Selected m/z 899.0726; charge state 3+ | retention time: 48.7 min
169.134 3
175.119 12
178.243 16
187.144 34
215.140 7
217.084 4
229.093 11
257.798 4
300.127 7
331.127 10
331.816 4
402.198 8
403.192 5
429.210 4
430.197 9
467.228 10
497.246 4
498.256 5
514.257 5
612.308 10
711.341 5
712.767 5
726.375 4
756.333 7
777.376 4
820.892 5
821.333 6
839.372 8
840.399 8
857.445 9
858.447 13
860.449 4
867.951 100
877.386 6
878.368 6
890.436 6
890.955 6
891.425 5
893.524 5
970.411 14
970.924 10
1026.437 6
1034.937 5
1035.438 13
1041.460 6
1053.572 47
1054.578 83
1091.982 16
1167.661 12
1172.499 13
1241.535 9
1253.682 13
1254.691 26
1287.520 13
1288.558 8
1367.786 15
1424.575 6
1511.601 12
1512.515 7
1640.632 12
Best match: TINNALEWLESHDMSDKEDYER
Confidence: 0.99
Not ruled out: n/a
PTMs: none | Molecular formula: C114H171N31O43S | Precursor mass error: +3.4 ppm | Explained intensity: 23% | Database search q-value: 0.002 | Source protein: Heat shock protein 70-2 (HSP70-2, V9VFS4) | Position in protein: 580-601 | Measured neutral mass: 2694.196 Da
Labelled peaks: y1 (175.119); y3 (467.228); y8 (1041.460); y9 (1172.499); y10 (1287.520); y11 (1424.575); y12 (1511.601); y13 (1640.632); y14++ (877.386); y15++ (970.411); y16++ (1034.937); b2 (215.140); b5 (514.257); y16-NH3++ (1026.437); y21-H2O++ (1288.558); a2 (187.144)
Another precursor seems to contribute: SENVLSLPVPVEAATNR (2+), giving b2 (217.084); b3 (331.127); b4 (430.197); y8 (857.445); y10 (1053.572); y12 (1253.682)

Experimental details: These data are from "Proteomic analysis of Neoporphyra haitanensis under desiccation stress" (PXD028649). Sample: Pyropia haitanensis. Sample details: material: thalli; treatment: desiccation to 5% relative water content. Peptides were generated by digestion with trypsin. The fragmentation method was HCD, and the measurements were made on Orbitrap Fusion Lumos.